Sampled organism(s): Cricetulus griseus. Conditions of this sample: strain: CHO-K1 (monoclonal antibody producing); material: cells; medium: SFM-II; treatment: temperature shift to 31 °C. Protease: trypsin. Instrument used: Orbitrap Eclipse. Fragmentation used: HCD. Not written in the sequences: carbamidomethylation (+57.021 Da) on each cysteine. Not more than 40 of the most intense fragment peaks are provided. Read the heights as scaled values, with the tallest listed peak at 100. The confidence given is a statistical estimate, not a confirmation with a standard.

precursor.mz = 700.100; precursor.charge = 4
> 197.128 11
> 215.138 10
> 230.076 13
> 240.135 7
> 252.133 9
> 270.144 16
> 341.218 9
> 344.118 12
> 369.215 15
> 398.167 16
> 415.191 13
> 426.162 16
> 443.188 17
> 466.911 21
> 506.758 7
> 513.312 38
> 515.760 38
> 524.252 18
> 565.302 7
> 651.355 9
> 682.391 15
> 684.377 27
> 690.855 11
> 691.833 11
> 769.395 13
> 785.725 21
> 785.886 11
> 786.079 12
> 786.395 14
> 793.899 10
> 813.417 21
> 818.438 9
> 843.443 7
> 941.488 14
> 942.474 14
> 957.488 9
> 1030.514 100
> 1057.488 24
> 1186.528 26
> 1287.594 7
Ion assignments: {"int. PV": 197.13, "b3": 230.08, "int. PTA-H2O": 252.13, "int. PTA": 270.14, "b4": 344.12, "int. PTAV": 369.22, "a5": 415.19, "b5-NH3": 426.16, "b5": 443.19, "y13 3+": 466.91, "y9-H2O 2+": 506.76, "y9 2+": 515.76, "y10 2+": 565.30, "y13-H2O 2+": 690.86, "b14-NH3 2+": 691.83, "y22 3+": 785.73, "y15 2+": 793.90, "y7": 818.44, "y16 2+": 843.44, "y18 2+": 941.49, "y9": 1030.51}
Rank 1: GGDNVSEEKPVVSTPTAVPDGENKKDK
Confidence: strong, 90%
Mods: none; Formula: C117H193N33O46; Bond coverage: 10 of 26; Protein: Thioredoxin-related transmembrane protein 2 (Tmx2, G3HRH4); Protein positions: 270-296; Observed mass: 2796.371 Da; Order not fixed by the main ion series: G1-D3, S6-K9, P10-V11, S13-T14, P15-A17, P19-D20, G21-K27
Looks chimeric with: LTEDEEGNPQLR [z=2] - b2 215.14, y4 513.31, y6 684.38, y7 813.42, y9 1057.49, y10 1186.53